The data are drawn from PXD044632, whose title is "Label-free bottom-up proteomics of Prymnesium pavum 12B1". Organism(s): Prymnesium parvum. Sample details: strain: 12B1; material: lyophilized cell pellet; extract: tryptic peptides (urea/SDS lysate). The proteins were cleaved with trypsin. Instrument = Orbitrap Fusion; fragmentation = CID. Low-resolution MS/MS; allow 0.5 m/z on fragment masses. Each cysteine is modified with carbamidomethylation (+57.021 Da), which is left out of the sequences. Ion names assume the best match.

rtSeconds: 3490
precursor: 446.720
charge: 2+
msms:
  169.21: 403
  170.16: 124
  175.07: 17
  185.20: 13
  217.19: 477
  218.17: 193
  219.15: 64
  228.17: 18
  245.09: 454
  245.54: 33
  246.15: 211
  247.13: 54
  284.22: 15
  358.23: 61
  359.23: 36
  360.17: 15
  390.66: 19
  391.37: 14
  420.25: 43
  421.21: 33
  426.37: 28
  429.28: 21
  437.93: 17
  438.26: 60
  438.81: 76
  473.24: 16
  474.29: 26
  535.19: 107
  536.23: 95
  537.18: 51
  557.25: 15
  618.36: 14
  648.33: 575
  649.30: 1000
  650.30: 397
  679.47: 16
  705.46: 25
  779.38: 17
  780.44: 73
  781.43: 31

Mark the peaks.
217.19 [a(2)], 245.09 [b(2)], 358.23 [b(3)], 420.25 [y(3)], 473.24 [b(4)], 535.19 [y(4)], 648.33 [y(5)]

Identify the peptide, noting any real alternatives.
LMLDNMR (confidence 99%)